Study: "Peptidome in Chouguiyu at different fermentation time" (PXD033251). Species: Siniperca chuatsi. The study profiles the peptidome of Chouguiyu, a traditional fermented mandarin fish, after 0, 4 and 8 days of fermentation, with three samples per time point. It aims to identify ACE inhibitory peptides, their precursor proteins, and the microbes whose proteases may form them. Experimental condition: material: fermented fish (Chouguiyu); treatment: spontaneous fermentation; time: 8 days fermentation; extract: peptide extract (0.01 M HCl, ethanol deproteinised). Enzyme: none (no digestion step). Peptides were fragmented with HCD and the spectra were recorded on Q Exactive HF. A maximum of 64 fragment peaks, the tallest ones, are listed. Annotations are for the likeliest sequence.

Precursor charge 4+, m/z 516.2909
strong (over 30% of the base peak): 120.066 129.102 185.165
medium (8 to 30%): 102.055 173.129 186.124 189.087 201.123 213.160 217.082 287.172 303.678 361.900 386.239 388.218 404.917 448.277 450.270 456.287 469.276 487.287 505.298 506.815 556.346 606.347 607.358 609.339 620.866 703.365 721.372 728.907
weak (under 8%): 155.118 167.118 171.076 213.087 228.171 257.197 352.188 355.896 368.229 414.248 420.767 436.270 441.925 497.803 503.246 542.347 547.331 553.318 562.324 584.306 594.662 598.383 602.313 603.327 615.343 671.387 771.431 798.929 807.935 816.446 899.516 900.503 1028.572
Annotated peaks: 120.066: y1, 448.277: y4, 505.298: y5, 606.347: y6, 303.678: y6++, 721.372: y7, 213.160: b2, 420.767: b8++, 456.287: b9++, 506.815: b10++, 556.346: b11++, 620.866: b12++, 414.248: b12+++, 671.387: b13++, 728.907: b14++, 807.935: b16++, 615.343: b18+++, 102.055: y1-H2O, 201.123: y2-H2O, 487.287: y5-H2O, 703.365: y7-H2O, 352.188: y7-H2O++, 497.803: b10-H2O++, 798.929: b16-H2O++, 185.165: a2, 186.124: GK internal, 189.087: TD-CO internal, 217.082: TD internal, 228.171: VK internal, 257.197: KK internal, 287.172: TGK internal, 368.229: KKE-H2O internal, 386.239: KKE internal, 388.218: TGKT internal
Best hit: LVKKEGGKATVETDTGKTVT
How sure: very strong
Modified residues: none
Formula: C88H156N24O32
Error: +1.3 ppm
Explained intensity: 62%
Bond coverage: 12 of 19
Precursor neutral mass: 2061.134 Da
Stretches of unproven order: L1-V2, K3-K8, K17-T18